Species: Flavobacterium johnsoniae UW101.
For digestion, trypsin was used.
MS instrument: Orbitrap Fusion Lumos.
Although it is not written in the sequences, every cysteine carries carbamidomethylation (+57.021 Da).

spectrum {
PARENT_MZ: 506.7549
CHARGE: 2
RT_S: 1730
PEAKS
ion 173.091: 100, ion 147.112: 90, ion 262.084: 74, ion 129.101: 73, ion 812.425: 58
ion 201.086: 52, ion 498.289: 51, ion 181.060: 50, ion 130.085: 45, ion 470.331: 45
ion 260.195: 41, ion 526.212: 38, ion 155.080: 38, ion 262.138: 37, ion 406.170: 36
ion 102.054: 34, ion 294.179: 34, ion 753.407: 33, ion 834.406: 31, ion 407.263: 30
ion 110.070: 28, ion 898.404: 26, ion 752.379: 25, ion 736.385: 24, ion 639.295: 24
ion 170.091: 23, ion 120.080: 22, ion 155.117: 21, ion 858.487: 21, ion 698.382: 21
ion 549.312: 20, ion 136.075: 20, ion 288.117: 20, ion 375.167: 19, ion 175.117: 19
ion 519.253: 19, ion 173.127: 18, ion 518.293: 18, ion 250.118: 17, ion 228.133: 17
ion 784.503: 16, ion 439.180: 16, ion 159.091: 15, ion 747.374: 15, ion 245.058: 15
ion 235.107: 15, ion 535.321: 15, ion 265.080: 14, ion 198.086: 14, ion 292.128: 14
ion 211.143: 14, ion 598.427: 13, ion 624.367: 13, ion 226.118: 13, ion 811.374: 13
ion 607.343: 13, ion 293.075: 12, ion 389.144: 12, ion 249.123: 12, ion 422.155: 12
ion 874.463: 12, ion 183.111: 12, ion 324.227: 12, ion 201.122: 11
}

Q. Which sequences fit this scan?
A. AENYQLFK
Certainty: 0.99

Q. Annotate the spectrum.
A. 173.091 a2, 147.112 y1, 129.101 y1-H2O, 812.425 y6, 201.086 b2, 130.085 y1-NH3, 406.170 internal-NYQ, 102.054 imm E, 294.179 y2, 407.263 y3, 120.080 imm F, 698.382 y5, 136.075 imm Y, 519.253 internal-NYQL, 518.293 y4-NH3, 535.321 y4

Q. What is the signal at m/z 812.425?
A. Assignment for m/z 812.425: y6, i.e. the last 6 residues (NYQLFK), charge 1+.